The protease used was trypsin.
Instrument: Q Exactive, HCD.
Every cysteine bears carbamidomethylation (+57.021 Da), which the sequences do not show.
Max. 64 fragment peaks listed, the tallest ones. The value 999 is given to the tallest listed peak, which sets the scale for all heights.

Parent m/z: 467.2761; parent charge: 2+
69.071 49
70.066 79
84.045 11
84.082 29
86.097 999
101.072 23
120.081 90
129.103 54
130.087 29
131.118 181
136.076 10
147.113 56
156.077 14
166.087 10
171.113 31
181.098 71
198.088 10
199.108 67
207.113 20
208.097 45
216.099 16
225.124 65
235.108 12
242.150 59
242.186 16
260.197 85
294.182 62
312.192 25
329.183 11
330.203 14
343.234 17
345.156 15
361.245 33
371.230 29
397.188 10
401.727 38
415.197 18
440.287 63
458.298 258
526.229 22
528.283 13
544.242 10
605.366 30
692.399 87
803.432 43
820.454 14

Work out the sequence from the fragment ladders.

The neutral mass calculated from the precursor m/z 467.2761 and charge 2+ is 932.538 Da.

The y ions, taken from the C-terminus, build up from water plus a proton (19.018):
y1 147.113: +128.095 = K
y2 260.197: +113.084 = L/I
y3 361.245: +101.048 = T
y4 458.298: +97.053 = P
y5 605.366: +147.068 = F
y6 692.399: +87.033 = S
y7 820.454: +128.055 = Q
From the final y ion to the whole peptide (MH+): 113.09 = L/I

b ions: N-terminus first, starting mass one proton (1.007):
b2 242.150: +241.143 = a gap, perhaps L/I + Q
b3 329.183: +87.033 = S

Record: peptide IQSFPTLK, matched; mass 932.533 Da, calculated. Telling L from I takes more than these masses.

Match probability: 99%
Fragment assignments:
imm. P 70.066
imm. Q-NH3 84.045
imm. K-NH3 84.082
imm. L/I 86.097
imm. Q 101.072
imm. F 120.081
y1-H2O 129.103
y1-NH3 130.087
y1 147.113
int. PT-CO 171.113
int. PT-H2O 181.098
int. QS-H2O 198.088
int. PT 199.108
int. SF-CO 207.113
int. QS 216.099
b2-NH3 225.124
int. SF 235.108
b2 242.150
y2-H2O 242.186
y2 260.197
y5-H2O(2+) 294.182
int. PTL 312.192
b3 329.183
y3-H2O 343.234
y3 361.245
y7-H2O(2+) 401.727
y4-H2O 440.287
y4 458.298
y5 605.366
y6 692.399
y7-NH3 803.432
y7 820.454